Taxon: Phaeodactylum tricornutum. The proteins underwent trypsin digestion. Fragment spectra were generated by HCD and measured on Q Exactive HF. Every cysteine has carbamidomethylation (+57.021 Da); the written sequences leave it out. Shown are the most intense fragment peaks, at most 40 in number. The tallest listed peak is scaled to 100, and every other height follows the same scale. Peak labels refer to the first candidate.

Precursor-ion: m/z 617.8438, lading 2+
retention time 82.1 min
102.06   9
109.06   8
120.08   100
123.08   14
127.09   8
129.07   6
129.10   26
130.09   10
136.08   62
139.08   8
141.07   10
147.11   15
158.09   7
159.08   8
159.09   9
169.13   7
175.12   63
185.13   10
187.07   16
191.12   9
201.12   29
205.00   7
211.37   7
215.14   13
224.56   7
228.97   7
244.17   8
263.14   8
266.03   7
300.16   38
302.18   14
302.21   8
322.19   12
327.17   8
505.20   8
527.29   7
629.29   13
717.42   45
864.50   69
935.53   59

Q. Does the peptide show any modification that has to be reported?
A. No modification to report.

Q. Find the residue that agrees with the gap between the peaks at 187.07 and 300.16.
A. The gap is 113.09, which matches leucine or isoleucine (L/I), residue mass 113.08.

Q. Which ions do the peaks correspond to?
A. 175.12 (y1 +R), 717.42 (y6), 864.50 (y7 +F), 935.53 (y8 +A), 187.07 (b2 +AD), 300.16 (b3 +I), 158.09 (y1-NH3), 159.08 (a2), 185.13 (internal IA), 201.12 (internal SL), 120.08 (imm. F)

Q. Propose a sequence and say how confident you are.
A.
  ADIAFTSLLQR: 0.99

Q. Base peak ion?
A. That peak, m/z 120.08, is imm. F: the immonium ion of phenylalanine.

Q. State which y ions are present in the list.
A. y1, y6, y7 and y8.